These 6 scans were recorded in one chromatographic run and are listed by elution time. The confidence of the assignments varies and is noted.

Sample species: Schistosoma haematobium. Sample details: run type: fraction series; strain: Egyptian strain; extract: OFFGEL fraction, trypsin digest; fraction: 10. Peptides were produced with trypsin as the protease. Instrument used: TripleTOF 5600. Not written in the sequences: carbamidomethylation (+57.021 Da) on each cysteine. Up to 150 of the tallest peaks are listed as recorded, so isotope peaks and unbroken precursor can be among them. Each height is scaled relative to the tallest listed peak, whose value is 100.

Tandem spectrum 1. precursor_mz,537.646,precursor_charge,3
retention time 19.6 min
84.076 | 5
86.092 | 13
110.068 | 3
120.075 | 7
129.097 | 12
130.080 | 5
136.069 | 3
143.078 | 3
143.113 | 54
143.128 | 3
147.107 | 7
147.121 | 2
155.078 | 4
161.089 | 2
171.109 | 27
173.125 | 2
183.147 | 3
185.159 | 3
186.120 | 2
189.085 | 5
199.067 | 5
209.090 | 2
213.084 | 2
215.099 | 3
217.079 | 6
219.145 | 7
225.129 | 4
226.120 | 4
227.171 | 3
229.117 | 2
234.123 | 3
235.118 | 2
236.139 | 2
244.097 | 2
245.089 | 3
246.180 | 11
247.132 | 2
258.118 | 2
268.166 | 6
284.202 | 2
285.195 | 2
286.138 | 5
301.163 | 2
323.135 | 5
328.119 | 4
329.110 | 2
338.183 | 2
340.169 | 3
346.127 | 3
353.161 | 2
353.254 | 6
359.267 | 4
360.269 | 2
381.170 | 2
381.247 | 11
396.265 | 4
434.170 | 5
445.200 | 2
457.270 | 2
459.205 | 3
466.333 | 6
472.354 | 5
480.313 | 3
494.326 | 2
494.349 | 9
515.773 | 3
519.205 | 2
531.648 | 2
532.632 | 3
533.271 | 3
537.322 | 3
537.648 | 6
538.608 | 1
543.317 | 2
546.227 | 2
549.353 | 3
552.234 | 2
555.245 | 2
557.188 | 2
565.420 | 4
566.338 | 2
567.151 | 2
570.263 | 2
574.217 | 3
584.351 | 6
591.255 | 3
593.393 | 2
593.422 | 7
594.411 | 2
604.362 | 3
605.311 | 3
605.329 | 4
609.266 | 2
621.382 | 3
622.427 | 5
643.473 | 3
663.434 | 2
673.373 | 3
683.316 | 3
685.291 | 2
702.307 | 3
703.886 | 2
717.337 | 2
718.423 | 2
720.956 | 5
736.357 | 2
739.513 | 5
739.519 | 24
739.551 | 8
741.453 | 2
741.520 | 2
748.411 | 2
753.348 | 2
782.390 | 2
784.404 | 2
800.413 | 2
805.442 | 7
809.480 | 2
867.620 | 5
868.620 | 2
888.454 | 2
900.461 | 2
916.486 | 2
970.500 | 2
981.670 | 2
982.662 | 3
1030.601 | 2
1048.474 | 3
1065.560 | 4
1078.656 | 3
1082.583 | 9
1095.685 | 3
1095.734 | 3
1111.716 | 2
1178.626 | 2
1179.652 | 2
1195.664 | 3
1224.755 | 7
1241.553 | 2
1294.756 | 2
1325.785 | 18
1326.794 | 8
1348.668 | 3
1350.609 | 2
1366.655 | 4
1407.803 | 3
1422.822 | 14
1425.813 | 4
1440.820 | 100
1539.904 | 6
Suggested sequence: AVDTENNKPGLLLVK
ID confidence: more likely than not, 70%
Could also be: none of these (less likely, 30%)
Peak labels: y2 at 246.180 | y3 at 359.267 | y4 at 472.354 | y7 at 739.513 | y8 at 867.620 | y9 at 981.670 | y10 at 1095.685 | y11 at 1224.755 | y12 at 1325.785 | y13 at 1440.820 | y14 at 1539.904 | b3 at 286.138 | y10-17 at 1078.656 | y11-17^2 at 604.362 | y13-18 at 1422.822 | prec-18^3 at 531.648 | prec^3 at 537.648 | internal-PGL at 268.166 | internal-DTE-18 at 328.119 | internal-DTE at 346.127 | internal-KPGL at 396.265 | y8 M+1 at 868.620 | y12 M+1 at 1326.794

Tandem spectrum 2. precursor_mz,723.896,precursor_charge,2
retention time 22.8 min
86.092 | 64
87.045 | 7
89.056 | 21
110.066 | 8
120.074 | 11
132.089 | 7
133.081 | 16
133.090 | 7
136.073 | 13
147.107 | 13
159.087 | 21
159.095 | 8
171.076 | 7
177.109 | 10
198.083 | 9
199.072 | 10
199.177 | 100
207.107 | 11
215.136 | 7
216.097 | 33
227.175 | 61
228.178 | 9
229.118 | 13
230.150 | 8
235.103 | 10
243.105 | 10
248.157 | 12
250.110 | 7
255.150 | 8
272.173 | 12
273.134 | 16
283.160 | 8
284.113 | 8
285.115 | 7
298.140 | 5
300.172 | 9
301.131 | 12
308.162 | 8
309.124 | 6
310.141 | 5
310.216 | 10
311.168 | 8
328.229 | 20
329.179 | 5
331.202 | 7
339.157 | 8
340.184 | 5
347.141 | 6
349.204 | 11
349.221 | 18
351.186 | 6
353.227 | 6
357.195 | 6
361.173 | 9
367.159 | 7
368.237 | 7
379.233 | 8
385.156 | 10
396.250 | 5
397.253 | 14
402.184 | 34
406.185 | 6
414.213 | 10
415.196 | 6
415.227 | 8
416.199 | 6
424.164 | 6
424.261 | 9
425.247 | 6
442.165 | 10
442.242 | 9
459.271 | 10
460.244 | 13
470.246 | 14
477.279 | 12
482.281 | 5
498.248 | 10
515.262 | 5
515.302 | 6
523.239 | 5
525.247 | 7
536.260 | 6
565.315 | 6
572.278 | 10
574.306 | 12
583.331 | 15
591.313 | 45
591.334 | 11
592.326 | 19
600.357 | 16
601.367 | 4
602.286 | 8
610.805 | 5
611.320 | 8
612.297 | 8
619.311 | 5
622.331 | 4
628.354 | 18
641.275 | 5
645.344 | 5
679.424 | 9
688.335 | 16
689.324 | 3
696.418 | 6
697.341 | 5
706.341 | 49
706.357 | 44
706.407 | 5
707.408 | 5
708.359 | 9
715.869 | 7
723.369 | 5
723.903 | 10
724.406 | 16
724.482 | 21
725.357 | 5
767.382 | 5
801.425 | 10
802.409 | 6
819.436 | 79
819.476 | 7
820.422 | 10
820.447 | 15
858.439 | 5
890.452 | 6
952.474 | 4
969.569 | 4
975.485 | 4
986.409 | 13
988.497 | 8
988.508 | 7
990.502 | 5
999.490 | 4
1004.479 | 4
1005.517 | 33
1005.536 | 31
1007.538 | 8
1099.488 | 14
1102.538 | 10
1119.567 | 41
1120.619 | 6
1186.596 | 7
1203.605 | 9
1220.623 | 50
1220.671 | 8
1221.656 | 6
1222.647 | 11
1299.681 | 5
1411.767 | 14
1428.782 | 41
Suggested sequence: LLTNWLDNQTTK
ID confidence: almost certain, 99%
Peak labels: y2 at 248.157 | y3 at 349.204 | y4 at 477.279 | y5 at 591.313 | y6 at 706.341 | y7 at 819.436 | y8 at 1005.517 | y9 at 1119.567 | y10^2 at 610.805 | b2 at 227.175 | b3 at 328.229 | b5 at 628.354 | y2-18 at 230.150 | y3-18 at 331.202 | y4-17 at 460.244 | y6-18 at 688.335 | y6-17 at 689.324 | y7-18 at 801.425 | y7-17 at 802.409 | y8-17 at 988.497 | y9-17 at 1102.538 | y10-17^2 at 602.286 | b3-18 at 310.216 | b4-18 at 424.261 | b4-17 at 425.247 | b5-17 at 611.320 | a2 at 199.177 | a5 at 600.357 | internal-NWL at 414.213 | internal-LTNW at 515.262 | immonium W at 159.095 | b2 M+1 at 228.178 | y7 M+1 at 820.447

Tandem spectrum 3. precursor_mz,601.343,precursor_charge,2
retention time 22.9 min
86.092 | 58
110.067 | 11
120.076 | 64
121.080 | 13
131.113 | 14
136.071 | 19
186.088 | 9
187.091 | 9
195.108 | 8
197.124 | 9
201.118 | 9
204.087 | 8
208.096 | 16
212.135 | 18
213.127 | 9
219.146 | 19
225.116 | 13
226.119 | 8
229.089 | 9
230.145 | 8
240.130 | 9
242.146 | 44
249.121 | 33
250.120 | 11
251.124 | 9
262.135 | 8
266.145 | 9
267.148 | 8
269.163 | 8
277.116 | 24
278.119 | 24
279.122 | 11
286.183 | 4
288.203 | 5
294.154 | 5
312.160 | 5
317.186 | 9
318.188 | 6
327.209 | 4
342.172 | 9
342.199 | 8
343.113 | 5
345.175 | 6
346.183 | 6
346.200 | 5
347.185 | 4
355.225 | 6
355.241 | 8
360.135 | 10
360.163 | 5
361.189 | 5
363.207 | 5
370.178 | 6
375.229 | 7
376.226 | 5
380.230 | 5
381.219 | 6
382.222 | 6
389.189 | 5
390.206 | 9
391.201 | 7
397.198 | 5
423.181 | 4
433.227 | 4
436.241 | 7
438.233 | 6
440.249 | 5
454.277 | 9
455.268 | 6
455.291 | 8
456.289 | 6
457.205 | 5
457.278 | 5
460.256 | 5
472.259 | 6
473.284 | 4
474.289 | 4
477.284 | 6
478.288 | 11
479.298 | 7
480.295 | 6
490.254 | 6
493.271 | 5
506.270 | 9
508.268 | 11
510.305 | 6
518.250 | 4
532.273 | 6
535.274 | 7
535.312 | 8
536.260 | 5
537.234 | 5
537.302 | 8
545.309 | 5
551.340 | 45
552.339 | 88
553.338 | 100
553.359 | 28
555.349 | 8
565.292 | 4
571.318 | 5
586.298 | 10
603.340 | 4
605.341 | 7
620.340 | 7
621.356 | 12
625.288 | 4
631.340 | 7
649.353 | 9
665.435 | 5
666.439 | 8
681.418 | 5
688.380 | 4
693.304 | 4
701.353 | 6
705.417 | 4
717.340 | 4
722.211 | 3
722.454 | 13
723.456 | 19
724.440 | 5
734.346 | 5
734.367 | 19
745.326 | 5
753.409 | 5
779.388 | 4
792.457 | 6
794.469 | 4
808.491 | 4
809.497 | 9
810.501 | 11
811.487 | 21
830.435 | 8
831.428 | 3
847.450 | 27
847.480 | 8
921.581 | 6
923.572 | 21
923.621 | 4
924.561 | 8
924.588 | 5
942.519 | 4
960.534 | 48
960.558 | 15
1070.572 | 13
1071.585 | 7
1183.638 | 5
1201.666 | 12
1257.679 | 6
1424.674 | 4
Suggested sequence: IQLINNMLDK
ID confidence: less likely, 35%
Could also be: none of these (more likely than not, 65%)
Peak labels: y2 at 262.135 | y3 at 375.229 | y4 at 506.270 | y6 at 734.367 | y7 at 847.450 | y8 at 960.534 | b2 at 242.146 | b3 at 355.241 | y6-17 at 717.340 | y7-17 at 830.435 | y8-18 at 942.519 | y8-17^2 at 472.259 | y9-18 at 1070.572

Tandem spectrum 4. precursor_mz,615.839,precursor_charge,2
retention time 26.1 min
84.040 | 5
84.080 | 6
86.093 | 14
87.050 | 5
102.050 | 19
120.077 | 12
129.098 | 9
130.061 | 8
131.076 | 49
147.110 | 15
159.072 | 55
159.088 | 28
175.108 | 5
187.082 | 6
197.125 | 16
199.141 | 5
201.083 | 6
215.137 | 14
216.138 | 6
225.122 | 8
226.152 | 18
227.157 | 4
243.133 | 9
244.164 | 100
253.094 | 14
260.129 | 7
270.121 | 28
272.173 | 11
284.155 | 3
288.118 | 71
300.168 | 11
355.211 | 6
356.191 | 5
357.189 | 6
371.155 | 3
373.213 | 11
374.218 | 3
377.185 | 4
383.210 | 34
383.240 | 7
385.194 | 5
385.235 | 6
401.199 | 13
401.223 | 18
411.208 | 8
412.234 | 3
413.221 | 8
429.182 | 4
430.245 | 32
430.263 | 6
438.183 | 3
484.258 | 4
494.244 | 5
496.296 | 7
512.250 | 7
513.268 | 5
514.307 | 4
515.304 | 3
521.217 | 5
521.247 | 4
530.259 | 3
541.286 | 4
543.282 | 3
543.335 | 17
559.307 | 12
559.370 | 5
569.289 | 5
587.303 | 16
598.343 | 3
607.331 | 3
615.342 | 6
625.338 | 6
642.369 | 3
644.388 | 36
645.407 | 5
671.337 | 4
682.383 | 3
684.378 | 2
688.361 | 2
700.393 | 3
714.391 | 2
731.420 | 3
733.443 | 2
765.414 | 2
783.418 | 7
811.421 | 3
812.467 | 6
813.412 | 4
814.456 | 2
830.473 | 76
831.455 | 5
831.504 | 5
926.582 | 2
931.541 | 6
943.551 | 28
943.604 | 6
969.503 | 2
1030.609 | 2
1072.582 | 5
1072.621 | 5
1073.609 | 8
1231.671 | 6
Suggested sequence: SAEIWTLWPK
ID confidence: almost certain, 99%
Peak labels: y2 at 244.164 | y3 at 430.245 | y4 at 543.335 | y5 at 644.388 | y6 at 830.473 | y7 at 943.551 | y8 at 1072.582 | b3 at 288.118 | b4 at 401.199 | y3-18 at 412.234 | y3-17 at 413.221 | b7-18 at 783.418 | a3 at 260.129 | internal-IWTL at 514.307 | internal-EIWT at 530.259 | immonium K-17 at 84.080

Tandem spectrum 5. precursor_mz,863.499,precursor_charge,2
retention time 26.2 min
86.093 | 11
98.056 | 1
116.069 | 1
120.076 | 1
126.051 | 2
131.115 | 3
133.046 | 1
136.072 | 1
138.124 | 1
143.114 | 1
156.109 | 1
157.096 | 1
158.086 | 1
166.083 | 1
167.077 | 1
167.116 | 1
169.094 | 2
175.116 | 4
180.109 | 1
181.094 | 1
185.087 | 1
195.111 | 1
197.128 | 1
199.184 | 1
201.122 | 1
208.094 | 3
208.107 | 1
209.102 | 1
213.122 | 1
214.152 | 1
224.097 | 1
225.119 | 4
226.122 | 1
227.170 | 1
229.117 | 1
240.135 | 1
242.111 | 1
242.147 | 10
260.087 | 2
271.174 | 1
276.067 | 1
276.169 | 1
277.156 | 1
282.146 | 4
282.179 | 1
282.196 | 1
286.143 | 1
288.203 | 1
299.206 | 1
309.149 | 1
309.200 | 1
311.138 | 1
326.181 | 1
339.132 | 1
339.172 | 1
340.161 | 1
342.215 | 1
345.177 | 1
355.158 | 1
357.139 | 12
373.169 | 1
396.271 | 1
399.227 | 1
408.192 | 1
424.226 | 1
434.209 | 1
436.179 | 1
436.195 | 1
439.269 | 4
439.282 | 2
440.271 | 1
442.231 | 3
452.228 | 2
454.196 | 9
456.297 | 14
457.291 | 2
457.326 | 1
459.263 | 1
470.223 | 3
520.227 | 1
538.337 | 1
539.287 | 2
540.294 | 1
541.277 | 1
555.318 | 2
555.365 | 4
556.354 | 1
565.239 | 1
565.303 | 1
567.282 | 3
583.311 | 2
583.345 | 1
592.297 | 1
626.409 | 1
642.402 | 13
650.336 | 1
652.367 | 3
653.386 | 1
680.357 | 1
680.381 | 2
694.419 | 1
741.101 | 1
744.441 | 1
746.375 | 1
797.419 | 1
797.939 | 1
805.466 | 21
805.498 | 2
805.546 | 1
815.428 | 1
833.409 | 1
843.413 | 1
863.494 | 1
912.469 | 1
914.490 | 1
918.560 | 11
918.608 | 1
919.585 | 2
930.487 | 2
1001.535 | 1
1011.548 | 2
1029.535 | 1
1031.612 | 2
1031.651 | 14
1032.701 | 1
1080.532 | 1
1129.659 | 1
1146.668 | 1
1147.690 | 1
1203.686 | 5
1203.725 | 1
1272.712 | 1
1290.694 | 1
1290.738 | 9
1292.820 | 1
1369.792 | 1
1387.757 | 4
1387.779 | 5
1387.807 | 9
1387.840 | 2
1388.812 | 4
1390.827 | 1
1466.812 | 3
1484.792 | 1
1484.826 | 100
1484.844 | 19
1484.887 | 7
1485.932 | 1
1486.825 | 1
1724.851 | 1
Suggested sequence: IQPPSGDLLYSVPALR
ID confidence: almost certain, 99%
Peak labels: y1 at 175.116 | y2 at 288.203 | y4 at 456.297 | y5 at 555.365 | y6 at 642.402 | y7 at 805.466 | y8 at 918.560 | y9 at 1031.612 | y10 at 1146.668 | y11 at 1203.686 | y12 at 1290.694 | y13 at 1387.757 | y14 at 1484.826 | b2 at 242.147 | y2-17 at 271.174 | y3-17 at 342.215 | y4-17 at 439.269 | y5-17 at 538.337 | y12-18 at 1272.712 | y14-18 at 1466.812 | y15-18^2 at 797.939 | a2 at 214.152 | internal-VP at 197.128 | internal-QP at 226.122 | internal-LY at 277.156 | internal-PPS at 282.146 | internal-GDL at 286.143 | internal-PPSG at 339.172 | internal-GDLL at 399.227 | internal-PPSGD at 454.196 | internal-PPSGDL at 567.282 | internal-PSGDLL at 583.311 | y4-17 M+1 at 440.271

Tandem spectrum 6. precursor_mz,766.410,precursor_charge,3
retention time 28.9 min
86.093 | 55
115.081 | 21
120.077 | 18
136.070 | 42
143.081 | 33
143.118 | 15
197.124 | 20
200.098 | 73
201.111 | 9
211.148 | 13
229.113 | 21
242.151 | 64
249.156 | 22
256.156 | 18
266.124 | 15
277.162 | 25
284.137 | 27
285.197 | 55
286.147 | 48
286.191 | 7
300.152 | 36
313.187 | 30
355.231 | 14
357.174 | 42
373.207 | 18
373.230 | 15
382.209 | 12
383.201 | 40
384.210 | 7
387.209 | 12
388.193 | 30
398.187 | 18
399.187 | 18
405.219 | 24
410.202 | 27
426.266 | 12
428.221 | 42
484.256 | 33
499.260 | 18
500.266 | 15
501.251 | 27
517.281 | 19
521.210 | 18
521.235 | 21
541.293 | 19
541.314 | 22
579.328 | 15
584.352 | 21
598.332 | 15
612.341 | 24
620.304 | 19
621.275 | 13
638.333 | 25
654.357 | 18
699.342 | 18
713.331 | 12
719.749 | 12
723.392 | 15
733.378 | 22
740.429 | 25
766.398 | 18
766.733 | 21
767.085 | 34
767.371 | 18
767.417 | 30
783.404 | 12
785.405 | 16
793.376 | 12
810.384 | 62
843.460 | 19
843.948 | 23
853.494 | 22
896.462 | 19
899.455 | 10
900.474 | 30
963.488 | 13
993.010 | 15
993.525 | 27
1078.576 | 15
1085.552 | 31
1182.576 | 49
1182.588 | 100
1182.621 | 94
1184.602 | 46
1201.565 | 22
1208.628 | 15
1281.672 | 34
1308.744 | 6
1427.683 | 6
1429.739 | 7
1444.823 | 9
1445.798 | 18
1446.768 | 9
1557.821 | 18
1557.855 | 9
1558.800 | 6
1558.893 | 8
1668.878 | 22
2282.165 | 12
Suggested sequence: AAGLDAIQIYVPWNFHQPEK
ID confidence: almost certain, 99%
Peak labels: y3 at 373.207 | y5 at 638.333 | y6 at 785.405 | y7 at 899.455 | y9 at 1182.576 | y10 at 1281.672 | y12 at 1557.821 | y16^2 at 993.010 | b2 at 143.081 | b4 at 313.187 | b5 at 428.221 | b6 at 499.260 | b7 at 612.341 | b9 at 853.494 | y5-18 at 620.304 | y11-17 at 1427.683 | b5-18 at 410.202 | a4 at 285.197